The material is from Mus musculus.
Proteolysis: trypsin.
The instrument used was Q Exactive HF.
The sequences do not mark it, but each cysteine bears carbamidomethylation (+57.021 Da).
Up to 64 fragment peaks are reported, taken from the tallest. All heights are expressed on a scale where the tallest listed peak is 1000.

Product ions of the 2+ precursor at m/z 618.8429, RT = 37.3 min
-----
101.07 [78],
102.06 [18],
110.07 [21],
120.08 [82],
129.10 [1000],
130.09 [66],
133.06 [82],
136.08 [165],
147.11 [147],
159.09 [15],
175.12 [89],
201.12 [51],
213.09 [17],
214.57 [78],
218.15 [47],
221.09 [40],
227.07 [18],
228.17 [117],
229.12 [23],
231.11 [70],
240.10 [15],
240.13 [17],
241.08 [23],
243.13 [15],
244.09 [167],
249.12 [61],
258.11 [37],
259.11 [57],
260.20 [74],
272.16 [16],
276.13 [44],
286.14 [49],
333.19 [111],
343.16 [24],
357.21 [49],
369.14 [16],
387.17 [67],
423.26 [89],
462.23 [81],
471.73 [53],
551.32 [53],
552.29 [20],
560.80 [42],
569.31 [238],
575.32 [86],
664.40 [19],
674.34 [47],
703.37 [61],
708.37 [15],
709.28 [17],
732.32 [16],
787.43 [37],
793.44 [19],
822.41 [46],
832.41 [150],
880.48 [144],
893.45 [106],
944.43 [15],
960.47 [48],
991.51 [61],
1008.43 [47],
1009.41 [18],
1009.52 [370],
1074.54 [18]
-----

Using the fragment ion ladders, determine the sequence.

Converting the precursor at m/z 618.8429 (2+) to neutral mass gives 1235.671 Da.

y ions, from the C-terminus, starting at water plus a proton (19.018):
y1 147.11: +128.09 = K
y2 260.20: +113.09 = L/I
y3 423.26: +163.06 = Y
y4 551.32: +128.06 = Q
y5 664.40: +113.08 = L/I
y6 793.44: +129.04 = E
y7 880.48: +87.04 = S
y8 1009.52: +129.04 = E
Going from the last y ion to the whole peptide (MH+): 227.16 = a gap (could be K + V, in either order)

Reading from the N-terminal end, the b series starts at a proton (1.007):
b2 228.17: +227.16 = a gap (could be K + V, in either order)
b3 357.21: +129.04 = E

Combined: [227.16]ESELQYLK. These steps give only the mass of each gap. Read L as L or I.

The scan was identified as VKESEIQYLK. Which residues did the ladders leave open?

VK accounts for the 227.16 gap (calc. 227.163).
Its calculated mass is 1235.676 Da, and the precursor gives 1235.671.

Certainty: 99%
Matched peaks:
101.07: imm. Q
102.06: imm. E
129.10: y1-H2O
130.09: y1-NH3
136.08: imm. Y
147.11: y1
228.17: b2
260.20: y2
357.21: b3
423.26: y3
551.32: y4
560.80: y9-NH3 2+
569.31: y9 2+
664.40: y5
793.44: y6
880.48: y7
960.47: b8-NH3
991.51: y8-H2O
1009.52: y8
Probably co-isolated: DQVANSAFVER, charge 2, m/z 618.30; its peaks: y1 175.12, b2 244.09, b3 343.16, y6 708.37, y7 822.41, y8 893.45